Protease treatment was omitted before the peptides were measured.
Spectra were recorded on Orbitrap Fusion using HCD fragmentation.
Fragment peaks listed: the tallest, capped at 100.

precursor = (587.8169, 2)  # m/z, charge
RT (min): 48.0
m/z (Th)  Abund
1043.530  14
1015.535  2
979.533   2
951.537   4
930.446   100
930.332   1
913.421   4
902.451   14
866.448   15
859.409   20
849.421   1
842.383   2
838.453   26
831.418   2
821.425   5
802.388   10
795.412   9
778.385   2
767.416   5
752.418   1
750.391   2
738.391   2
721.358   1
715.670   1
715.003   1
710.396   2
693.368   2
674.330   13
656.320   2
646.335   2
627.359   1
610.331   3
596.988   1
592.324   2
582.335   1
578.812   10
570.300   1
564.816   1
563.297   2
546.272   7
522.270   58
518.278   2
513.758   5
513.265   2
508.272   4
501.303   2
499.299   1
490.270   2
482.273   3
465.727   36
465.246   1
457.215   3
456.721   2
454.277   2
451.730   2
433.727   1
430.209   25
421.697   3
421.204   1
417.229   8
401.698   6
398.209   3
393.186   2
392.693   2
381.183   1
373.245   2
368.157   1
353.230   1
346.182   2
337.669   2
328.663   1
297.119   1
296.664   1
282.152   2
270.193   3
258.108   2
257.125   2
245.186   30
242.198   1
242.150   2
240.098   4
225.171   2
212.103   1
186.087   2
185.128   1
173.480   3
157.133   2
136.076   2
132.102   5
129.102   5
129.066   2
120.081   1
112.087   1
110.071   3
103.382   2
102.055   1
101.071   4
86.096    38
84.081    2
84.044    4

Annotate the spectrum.
y1 +L 132.102
y2 +L 245.186
y4 +GA 373.245
y5 +Q 501.303
b2 +RL 270.193
b3 +M(ox) 417.229
b4 +E 546.272
b5 +Q 674.330
b5 2+ 337.669
b6 +Q 802.388
b6 2+ 401.698
b7 +G 859.409
b7 2+ 430.209
b8 +A 930.446
b8 2+ 465.727
b9 +L 1043.530
b9 2+ 522.270
b3-CH4SO 353.230
b4-CH4SO 482.273
b5-CH4SO 610.331
b5-H2O 656.320
b5-H2O 2+ 328.663
b6-CH4SO 738.391
b6-H2O 2+ 392.693
b6-NH3 2+ 393.186
b7-CH4SO 795.412
b7-NH3 842.383
b7-H2O 2+ 421.204
b7-NH3 2+ 421.697
b8-CH4SO 866.448
b8-NH3 913.421
b8-H2O 2+ 456.721
b8-NH3 2+ 457.215
b9-CH4SO 979.533
b9-H2O 2+ 513.265
b9-NH3 2+ 513.758
a2 242.198
a4 518.278
a5 646.335
a7 831.418
a8 902.451
a9 1015.535
parent-H2O 2+ 578.812
int. GA 129.066
int. AL-CO 157.133
int. AL 185.128
int. QG 186.087
int. EQ-H2O 240.098
int. GAL 242.150
int. QQ 257.125
int. EQ 258.108
immonium E-H2O 84.044
immonium L/I 86.096
immonium Q 101.071
immonium E 102.055
immonium R-NH3 112.087

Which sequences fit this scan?
RLM(ox)EQQGALL - 0.99

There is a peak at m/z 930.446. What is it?
m/z 930.446 is identified as b8, representing the first 8 residues (RLMEQQGA), charge 1+.

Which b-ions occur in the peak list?
b2, b3, b4, b5, b6, b7, b8 and b9.

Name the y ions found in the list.
y1, y2, y4 and y5.